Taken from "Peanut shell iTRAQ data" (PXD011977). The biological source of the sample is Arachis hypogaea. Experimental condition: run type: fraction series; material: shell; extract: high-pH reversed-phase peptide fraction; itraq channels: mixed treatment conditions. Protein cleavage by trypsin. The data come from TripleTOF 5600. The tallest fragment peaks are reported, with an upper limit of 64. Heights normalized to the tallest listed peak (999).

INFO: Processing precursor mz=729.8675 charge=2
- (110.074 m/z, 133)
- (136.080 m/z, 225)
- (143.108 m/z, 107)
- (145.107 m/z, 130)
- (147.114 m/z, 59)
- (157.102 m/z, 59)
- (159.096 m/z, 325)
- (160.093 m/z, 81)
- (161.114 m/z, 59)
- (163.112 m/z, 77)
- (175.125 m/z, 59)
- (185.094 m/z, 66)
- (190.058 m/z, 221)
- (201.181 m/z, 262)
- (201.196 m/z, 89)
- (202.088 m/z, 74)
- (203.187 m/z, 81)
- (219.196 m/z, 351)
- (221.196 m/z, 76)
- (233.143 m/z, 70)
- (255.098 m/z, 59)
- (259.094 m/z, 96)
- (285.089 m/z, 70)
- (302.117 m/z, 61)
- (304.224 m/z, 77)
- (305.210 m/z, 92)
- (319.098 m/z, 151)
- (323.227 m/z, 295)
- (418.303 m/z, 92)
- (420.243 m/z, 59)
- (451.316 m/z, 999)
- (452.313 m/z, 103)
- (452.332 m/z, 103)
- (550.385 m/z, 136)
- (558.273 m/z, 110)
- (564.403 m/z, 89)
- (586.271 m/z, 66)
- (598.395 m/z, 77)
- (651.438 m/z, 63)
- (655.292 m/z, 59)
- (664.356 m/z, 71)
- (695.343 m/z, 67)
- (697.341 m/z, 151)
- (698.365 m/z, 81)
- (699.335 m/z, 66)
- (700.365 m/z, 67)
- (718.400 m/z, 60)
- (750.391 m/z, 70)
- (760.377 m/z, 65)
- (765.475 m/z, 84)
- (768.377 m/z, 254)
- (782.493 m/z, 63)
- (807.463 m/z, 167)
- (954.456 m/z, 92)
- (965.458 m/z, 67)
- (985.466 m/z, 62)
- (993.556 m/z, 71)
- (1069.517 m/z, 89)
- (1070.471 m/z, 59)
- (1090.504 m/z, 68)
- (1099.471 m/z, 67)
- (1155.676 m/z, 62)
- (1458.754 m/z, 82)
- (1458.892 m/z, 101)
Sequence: [Acetyl]-M[Oxidation]EFWGAEVK[iTRAQ8plex] (confidence 99%)
Mods: acetylation on the N-terminus, oxidation on M1 and an iTRAQ 8-plex tag on K9; Chemical formula: C60[13C]7H99N14[15N]O19S; Monoisotopic mass: 1457.7168 Da; Error: +2.5 ppm; Share of listed intensity explained: 20%; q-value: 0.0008; Measured neutral mass: 1457.720 Da
What each peak is: 255.098 = b2-CH4SO; 305.210 = cleaved tag; 319.098 = b2; 451.316 = y1; 550.385 = y2; 993.556 = y6